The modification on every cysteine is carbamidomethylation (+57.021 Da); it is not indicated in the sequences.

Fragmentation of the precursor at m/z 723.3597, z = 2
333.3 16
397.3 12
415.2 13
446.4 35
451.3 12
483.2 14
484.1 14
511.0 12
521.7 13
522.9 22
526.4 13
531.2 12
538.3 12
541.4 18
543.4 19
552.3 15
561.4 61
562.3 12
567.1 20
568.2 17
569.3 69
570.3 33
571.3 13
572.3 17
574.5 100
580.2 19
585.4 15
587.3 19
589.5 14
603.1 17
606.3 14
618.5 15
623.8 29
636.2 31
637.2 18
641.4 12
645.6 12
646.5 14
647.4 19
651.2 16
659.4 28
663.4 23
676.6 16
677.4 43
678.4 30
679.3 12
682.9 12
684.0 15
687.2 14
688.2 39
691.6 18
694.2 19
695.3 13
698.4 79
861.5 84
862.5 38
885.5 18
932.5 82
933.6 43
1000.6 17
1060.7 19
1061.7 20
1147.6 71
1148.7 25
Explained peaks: {"333.3": "y3", "446.4": "y4", "561.4": "y5", "698.4": "y6", "861.5": "y7", "932.5": "y8", "1060.7": "y9", "1147.6": "y10", "574.5": "y10 2+", "659.4": "y12 2+", "688.2": "y13 2+", "585.4": "b7", "885.5": "b9", "1000.6": "b10", "562.3": "y5 13C", "862.5": "y7 13C", "933.6": "y8 13C", "1148.7": "y10 13C"}
Assignment: AGAVSQAYHDLASR, 0.99
Modifications: none
Elemental formula: C61H96N20O21
Theoretical neutral mass: 1444.7059 Da
Matched intensity: 48%
Cleavages seen: 10 of 13
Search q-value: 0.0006

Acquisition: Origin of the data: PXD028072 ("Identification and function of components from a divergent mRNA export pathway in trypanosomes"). The sample derives from Trypanosoma cruzi Dm28c. The sample: strain: Dm28c; genotype: wild type. enzyme=trypsin. Acquisition was done on LTQ Orbitrap XL ETD. Low-resolution MS/MS; allow 0.5 m/z on fragment masses.